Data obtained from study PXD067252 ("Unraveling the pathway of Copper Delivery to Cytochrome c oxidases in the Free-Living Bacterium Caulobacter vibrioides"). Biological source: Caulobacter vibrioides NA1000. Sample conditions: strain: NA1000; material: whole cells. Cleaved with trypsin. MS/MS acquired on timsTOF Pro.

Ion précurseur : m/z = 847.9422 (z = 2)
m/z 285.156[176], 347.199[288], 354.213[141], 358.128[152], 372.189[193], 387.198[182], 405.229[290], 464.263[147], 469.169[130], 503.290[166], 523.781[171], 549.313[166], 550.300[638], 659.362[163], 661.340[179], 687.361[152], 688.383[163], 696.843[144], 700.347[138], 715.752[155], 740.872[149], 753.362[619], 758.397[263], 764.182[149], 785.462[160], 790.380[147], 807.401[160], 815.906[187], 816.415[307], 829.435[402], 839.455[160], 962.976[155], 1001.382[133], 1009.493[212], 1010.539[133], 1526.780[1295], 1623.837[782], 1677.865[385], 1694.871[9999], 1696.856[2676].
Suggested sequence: APPQGVHAALPHDSAAR, 90%
PTMs: none; Backbone bonds with an ion: 7 of 16; Protein match: Xanthine dehydrogenase large subunit (CCNA_02701, A0A0H3CAI4); Organism: Caulobacter vibrioides; Observed mass: 1693.870 Da; Residues whose order the peaks leave open: P3-V6, P11-R17
Fragment annotation:
387.198: y4-NH3+
550.300: b6+
659.362: a7+
687.361: b7+
753.362: y7+
758.397: b8+
829.435: b9+
1526.780: y15+
1623.837: y16+
1694.871: precursor+